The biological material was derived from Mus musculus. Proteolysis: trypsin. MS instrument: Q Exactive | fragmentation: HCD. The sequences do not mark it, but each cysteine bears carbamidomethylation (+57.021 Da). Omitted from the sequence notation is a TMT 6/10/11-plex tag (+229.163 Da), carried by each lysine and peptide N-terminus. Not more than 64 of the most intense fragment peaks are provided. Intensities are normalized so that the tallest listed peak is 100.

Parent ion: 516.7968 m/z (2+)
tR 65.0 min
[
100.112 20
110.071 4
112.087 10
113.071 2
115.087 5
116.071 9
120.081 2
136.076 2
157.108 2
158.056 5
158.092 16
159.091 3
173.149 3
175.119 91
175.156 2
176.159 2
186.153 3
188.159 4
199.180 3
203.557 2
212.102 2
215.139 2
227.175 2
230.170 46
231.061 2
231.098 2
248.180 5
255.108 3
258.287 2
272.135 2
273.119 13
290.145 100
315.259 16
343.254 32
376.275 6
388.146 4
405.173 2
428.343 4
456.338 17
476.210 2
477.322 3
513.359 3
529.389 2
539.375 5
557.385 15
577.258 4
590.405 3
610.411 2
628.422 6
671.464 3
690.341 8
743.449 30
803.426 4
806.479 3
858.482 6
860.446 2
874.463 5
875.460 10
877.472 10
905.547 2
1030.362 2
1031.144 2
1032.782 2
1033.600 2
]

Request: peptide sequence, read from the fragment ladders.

Neutral mass 1031.579 Da (precursor m/z 516.7968, 2+).

Start at 19.018 (water plus a proton) and follow the y series from the C-terminus:
y1 175.119: +156.101 = R
y2 290.145: +115.026 = D
y3 405.173: +115.028 = D
y4 476.210: +71.037 = A
y5 577.258: +101.048 = T
y6 690.341: +113.083 = L/I
From the last y ion to the whole peptide (MH+): 342.25 = L/I with the terminal +229.16

The b ions, taken from the N-terminus, build up from a proton (1.007):
b1 343.254: +342.247 = L/I with the terminal +229.16
b2 456.338: +113.084 = L/I
b3 557.385: +101.047 = T
b4 628.422: +71.037 = A
b5 743.449: +115.027 = D
b6 858.482: +115.033 = D
From the last b ion to the whole peptide (MH+ - H2O): 156.09 = R

The matched sequence, LLTADDR, has a theoretical mass of 1031.581 Da. Caveat: nothing in these steps tells L from I.

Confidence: 99%
Annotation: 112.09 = immonium R-NH3, 157.11 = y1-H2O, 158.09 = y1-NH3, 175.12 = y1, 215.14 = internal LT, 230.17 = tag ion, 231.06 = internal DD, 272.14 = y2-H2O, 273.12 = y2-NH3, 290.15 = y2, 315.26 = a1, 343.25 = b1, 388.15 = y3-NH3, 405.17 = y3, 428.34 = a2, 456.34 = b2, 476.21 = y4, 529.39 = a3, 539.38 = b3-H2O, 557.39 = b3, 577.26 = y5, 610.41 = b4-H2O, 628.42 = b4, 690.34 = y6, 743.45 = b5, 858.48 = b6